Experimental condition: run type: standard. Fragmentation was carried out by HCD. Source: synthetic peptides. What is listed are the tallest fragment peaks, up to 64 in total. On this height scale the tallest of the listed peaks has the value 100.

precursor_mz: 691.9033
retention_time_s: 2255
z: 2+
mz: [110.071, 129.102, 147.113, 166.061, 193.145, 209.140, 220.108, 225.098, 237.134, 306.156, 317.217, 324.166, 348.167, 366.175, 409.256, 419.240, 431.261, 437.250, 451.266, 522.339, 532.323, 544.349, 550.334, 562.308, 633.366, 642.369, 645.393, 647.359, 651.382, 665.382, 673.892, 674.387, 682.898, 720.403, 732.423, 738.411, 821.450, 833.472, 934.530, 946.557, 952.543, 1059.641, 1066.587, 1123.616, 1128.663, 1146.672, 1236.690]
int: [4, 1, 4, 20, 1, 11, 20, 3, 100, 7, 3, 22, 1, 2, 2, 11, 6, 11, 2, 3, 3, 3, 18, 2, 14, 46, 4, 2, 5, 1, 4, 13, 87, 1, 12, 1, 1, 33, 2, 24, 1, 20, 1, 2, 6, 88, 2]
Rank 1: VHSLLTSTINGIK
Certainty: 99%
PTMs: none
Formula: C61H107N17O19
Calculated monoisotopic mass: 1381.7929 Da
Error: -0.6 ppm
Peak annotations: 147.113 = y1 +K, 317.217 = y3 +GI, 431.261 = y4 +N, 544.349 = y5 +I, 645.393 = y6 +T, 732.423 = y7 +S, 833.472 = y8 +T, 946.557 = y9 +L, 1059.641 = y10 +L, 1146.672 = y11 +S, 642.369 = y12++ +H, 237.134 = b2 +VH, 324.166 = b3 +S, 437.250 = b4 +L, 550.334 = b5 +L, 651.382 = b6 +T, 738.411 = b7 +S, 952.543 = b9 +TI, 1066.587 = b10 +N, 1123.616 = b11 +G, 562.308 = b11++, 1236.690 = b12 +I, 129.102 = y1-H2O, 1128.663 = y11-H2O, 306.156 = b3-H2O, 419.240 = b4-H2O, 532.323 = b5-H2O, 633.366 = b6-H2O, 720.403 = b7-H2O, 821.450 = b8-H2O, 934.530 = b9-H2O, 209.140 = a2, 409.256 = a4, 522.339 = a5, 682.898 = precursor-H2O++, 225.098 = int(HS), 451.266 = int(HSLL), 110.071 = imm. H